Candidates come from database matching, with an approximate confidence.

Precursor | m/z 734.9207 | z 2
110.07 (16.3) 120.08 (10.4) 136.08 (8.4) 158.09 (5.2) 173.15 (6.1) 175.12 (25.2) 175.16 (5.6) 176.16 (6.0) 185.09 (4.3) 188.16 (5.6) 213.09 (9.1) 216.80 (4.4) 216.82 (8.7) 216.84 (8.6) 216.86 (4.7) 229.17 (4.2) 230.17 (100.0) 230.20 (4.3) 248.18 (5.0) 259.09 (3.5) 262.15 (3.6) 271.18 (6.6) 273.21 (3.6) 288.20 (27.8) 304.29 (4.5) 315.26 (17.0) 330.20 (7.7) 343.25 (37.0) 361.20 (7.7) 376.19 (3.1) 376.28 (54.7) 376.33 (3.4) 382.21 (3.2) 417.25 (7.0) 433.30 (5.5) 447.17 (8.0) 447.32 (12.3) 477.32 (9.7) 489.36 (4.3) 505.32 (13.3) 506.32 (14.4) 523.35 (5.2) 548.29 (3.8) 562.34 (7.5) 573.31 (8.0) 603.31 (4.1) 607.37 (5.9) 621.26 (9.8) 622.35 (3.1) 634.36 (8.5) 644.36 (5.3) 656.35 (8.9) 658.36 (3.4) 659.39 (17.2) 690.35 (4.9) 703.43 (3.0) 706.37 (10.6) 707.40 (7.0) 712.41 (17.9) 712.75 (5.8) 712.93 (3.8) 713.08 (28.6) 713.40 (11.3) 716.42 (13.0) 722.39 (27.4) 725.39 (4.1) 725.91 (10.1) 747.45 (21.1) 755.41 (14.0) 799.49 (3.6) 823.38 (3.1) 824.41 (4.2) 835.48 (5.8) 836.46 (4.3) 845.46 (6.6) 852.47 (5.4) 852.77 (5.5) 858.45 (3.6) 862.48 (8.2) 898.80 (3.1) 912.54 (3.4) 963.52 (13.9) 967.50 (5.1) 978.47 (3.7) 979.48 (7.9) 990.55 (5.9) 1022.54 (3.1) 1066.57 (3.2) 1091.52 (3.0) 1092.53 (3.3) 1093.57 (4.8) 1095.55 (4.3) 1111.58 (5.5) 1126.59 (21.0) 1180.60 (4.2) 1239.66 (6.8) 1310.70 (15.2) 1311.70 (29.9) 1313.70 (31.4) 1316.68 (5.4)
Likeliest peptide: [+229.1629]-LYTDLEEK[+229.1629]
Confidence: 99%
Other contenders: none found
Mods: a TMT 6/10/11-plex tag on the N-terminus and a TMT 6/10/11-plex tag on K8
Chemical formula: C61[13C]8H111N11[15N]2O21
Calculated mass: 1467.8227 Da
Error: +2.9 ppm
Intensity explained: 38%
Bonds covered: 7 of 7
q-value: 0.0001
Neutral mass: 1467.827 Da
Fragment annotation:
* 230.17 = intact tag
* 376.28 = y1
* 343.25 = b1
* 722.39 = b4
* 747.45 = y4
* 1126.59 = y7
* 315.26 = a1
* 506.32 = b2
* 963.52 = y6
* 505.32 = y2
* 725.91 = precursor-H2O^2
* 634.36 = y3
* 136.08 = imm. Y
* 862.48 = y5
* 845.46 = y5-NH3
* 607.37 = b3
* 835.48 = b5
* 1093.57 = b7

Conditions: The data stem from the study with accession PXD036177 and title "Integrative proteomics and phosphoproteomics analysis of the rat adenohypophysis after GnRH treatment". Derived from Rattus norvegicus. Sample conditions: material: adenohypophysis; multiplexed conditions: negative control and GnRH (gonadorelin) treated. Cleavage enzyme: trypsin. Data were collected with HCD fragmentation on Q Exactive HF.